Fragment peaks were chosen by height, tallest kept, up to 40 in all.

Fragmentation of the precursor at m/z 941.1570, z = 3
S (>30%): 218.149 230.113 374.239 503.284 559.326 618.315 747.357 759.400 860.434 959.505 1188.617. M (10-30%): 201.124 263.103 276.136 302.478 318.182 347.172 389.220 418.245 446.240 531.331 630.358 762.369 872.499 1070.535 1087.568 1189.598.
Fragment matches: y2-NH3 = 201.124 | y2 = 218.149 | internal TQ = 230.113 | internal DF = 263.103 | internal FAG = 276.136 | b3 = 318.182 | y4 = 374.239 | b4 = 389.220 | a5 = 418.245 | b5 = 446.240 | y5 = 503.284 | a6 = 531.331 | b6 = 559.326 | y6 = 618.315 | b7 = 630.358 | y7 = 747.357 | b8 = 759.400 | y8 = 860.434 | b9 = 872.499 | y9 = 959.505 | y10-NH3 = 1070.535 | y10 = 1087.568 | y11 = 1188.617
First choice: AVFAGIAELGIDFTDITQVLEDEGVAK
ID confidence: secure
PTMs: none
Calculated mass: 2820.4433 Da
Precursor error: +2.1 ppm
Explained intensity: 92%
Cleavages seen: 16 of 26
Precursor neutral mass: 2820.449 Da
Order taken from the database: A1-F3, G10-I16, G24-V25, A26-K27

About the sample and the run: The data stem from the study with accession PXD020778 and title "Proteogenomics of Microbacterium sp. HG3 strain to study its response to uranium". Source organism: Microbacterium sp. Sample conditions: strain: HG3. The digest was prepared with trypsin. Instrument | Q Exactive HF.